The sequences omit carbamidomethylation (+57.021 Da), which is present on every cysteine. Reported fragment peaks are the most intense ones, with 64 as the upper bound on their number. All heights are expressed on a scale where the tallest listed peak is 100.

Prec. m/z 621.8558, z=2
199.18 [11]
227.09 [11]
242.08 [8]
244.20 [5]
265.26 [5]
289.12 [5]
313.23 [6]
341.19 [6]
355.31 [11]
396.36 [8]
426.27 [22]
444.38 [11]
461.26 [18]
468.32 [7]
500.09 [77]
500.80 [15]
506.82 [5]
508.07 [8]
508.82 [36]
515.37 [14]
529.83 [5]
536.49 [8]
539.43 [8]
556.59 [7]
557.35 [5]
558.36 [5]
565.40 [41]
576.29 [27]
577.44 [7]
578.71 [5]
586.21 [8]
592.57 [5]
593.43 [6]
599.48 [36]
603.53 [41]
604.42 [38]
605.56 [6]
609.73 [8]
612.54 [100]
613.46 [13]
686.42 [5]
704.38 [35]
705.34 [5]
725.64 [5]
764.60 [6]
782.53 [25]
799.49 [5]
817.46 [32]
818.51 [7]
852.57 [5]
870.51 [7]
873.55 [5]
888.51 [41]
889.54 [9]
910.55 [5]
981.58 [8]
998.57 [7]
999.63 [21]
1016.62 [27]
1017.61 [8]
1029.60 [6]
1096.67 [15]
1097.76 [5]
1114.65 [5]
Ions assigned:
y4 461.26
y5 576.29
y6 704.38
y7 817.46
y8 888.51
y9 1016.62
y9++ 508.82
y10++ 565.40
b2 227.09
b3 355.31
b4 426.27
b5 539.43
b7 782.53
b8 910.55
b9 981.58
b10 1096.67
y2-H2O 244.20
y6-H2O 686.42
y7-H2O 799.49
y8-H2O 870.51
y9-H2O 998.57
y9-NH3 999.63
b7-H2O 764.60
a2 199.18
prec-H2O++ 612.54
y5 isotope 577.44
y6 isotope 705.34
y7 isotope 818.51
y8 isotope 889.54
y9 isotope 1017.61
b10 isotope 1097.76
Suggested sequence: IIQALKDQADK
ID confidence: near certain, 99%
Other contenders: nothing close
Modifications: none | Calculated mass: 1241.6980 Da | Intensity explained: 59% | Bonds covered: 10 of 10 | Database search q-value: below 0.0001 | Taxon: Staphylococcus aureus | Order not shown by the fragments: none

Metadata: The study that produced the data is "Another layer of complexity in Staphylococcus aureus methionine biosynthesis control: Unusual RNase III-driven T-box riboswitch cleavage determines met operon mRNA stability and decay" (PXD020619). The biological source of the sample is Staphylococcus aureus subsp. aureus str. Newman. The enzyme used for digestion was trypsin. Tandem mass spectra were obtained by CID. The fragment scans are low resolution (about ±0.5 m/z).